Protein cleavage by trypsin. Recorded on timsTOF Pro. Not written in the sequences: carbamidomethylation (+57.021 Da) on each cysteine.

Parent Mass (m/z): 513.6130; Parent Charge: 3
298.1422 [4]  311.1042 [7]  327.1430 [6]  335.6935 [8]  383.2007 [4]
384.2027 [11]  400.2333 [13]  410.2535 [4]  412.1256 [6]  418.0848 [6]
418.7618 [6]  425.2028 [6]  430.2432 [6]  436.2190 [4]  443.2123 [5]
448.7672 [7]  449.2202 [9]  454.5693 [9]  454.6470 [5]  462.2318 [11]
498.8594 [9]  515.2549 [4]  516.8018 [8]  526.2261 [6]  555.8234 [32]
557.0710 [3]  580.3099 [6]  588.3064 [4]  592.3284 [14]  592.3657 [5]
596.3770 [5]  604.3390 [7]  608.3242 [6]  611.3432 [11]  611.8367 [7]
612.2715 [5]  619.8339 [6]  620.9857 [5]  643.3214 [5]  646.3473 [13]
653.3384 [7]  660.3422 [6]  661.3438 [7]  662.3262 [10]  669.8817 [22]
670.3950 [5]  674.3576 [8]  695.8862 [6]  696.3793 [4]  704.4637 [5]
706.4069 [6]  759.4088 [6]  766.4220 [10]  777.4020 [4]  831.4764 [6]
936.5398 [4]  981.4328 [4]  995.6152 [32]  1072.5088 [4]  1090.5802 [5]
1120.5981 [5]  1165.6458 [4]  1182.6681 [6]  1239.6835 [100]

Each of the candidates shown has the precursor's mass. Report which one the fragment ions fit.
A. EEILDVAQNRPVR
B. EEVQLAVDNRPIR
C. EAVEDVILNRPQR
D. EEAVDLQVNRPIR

The peptide is EAVEDVILNRPQR (C).

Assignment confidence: high, 99%
Fragment annotation: {"y5++": 335.6935, "y3-NH3": 383.2007, "y3": 400.2333, "VEDV internal": 443.2123, "y9++": 555.8234, "y10-H2O++": 611.3432, "y10-NH3++": 611.8367, "y5-NH3": 653.3384, "y11++": 669.8817, "b12-NH3++": 674.3576, "y6-NH3": 766.4220, "y8": 995.6152, "y10": 1239.6835}